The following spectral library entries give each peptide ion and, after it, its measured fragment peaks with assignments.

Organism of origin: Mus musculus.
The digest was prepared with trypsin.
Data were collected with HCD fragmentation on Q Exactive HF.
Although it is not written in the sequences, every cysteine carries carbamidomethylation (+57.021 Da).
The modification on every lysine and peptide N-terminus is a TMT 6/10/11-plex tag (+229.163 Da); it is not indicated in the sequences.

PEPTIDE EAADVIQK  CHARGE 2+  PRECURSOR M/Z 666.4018
173.150 51
176.160 53
186.153 72
188.160 87
230.171 999 cleaved tag
230.177 98
248.181 37
258.109 59 AAD internal
301.207 36
301.424 44
329.182 63
331.218 222 a1
357.177 47 AADV internal
358.228 53
359.212 335 b1
371.761 38
376.275 364 y1
402.255 55 a2
430.250 198 b2
473.293 49 a3
487.272 94
487.308 56 y2-NH3
501.288 100 b3
504.335 243 y2
544.330 36
586.341 42
616.315 928 b4
617.419 193 y3
687.389 70 a5
715.383 337 b5
716.487 149 y4
828.468 185 b6
831.513 47 y5
902.549 35 y6
956.526 66 b7
973.591 63 y7
1173.669 86
1174.669 90
1176.677 72
1177.677 76
Confidence in the match: firm

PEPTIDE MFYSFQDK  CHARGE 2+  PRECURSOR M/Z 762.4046
120.081 113 Imm-F
136.076 102 Imm-Y
173.150 25
175.119 56
175.156 32
176.160 71
186.153 49
188.160 102
213.620 280
229.167 21
230.164 27
230.170 999 cleaved tag
230.177 92
240.098 52
248.181 101
301.420 47
301.431 57
323.909 57
333.215 139 a1
361.210 211 b1
376.275 289 y1
480.284 60 a2
491.303 75 y2
507.313 60
508.280 148 b2
602.333 22 y3-NH3
619.360 28 y3
643.348 25 a3
671.342 76 b3
758.374 80 b4
816.501 25
845.472 22
853.462 22 y5
877.448 28 a5
905.448 21 b5
1016.525 21 y6
1149.533 22
1365.810 51
1366.805 98
1369.814 87
Confidence in the match: firm

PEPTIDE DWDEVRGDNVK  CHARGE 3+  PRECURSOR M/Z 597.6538
136.076 181
158.092 108
159.092 155 Imm-W
173.150 67
175.119 271
183.113 68
186.153 96
188.160 128
230.170 999 cleaved tag
230.176 85
248.181 588
273.212 125
297.167 79
301.429 139
312.130 63
345.197 465 b1
376.275 511 y1
475.343 140 y2
503.281 68 a2
508.806 133 y7²⁺
531.276 136 b2
555.336 98
559.328 70
572.361 74 y3-NH3
581.316 117
589.387 301 y3
601.785 78 b8²⁺
646.303 794 b3
723.880 91 y10²⁺
747.352 125 a4
761.436 188 y5
775.345 456 b4
817.413 74
818.416 92
858.374 86
874.414 79 b5
900.509 68 y6-NH3
988.519 62
1476.688 61
1482.706 65
Confidence in the match: firm

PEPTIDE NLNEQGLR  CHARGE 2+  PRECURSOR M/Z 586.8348
136.076 220
143.118 142
156.113 85
158.092 427 y1-NH3
175.119 931 y1
176.160 114
186.153 78
187.084 94
188.160 210
214.170 78
228.134 91 LN internal
230.170 999 cleaved tag
244.093 74 NE internal
248.181 335
271.176 94 y2-NH3
316.218 159 a1
328.198 101 y3-NH3
344.213 530 b1
345.226 86 y3
358.228 123
429.302 153 a2
456.256 84 y4-NH3
457.297 322 b2
473.283 337 y4
487.271 170
543.346 73 a3
571.340 403 b3
672.388 208 a4
700.383 291 b4
716.369 90 y6
717.409 75
828.442 154 b5
829.451 161 y7
885.463 248 b6
943.496 113
997.509 98
998.503 114
1014.533 112
1015.530 875
1018.541 164
Confidence in the match: firm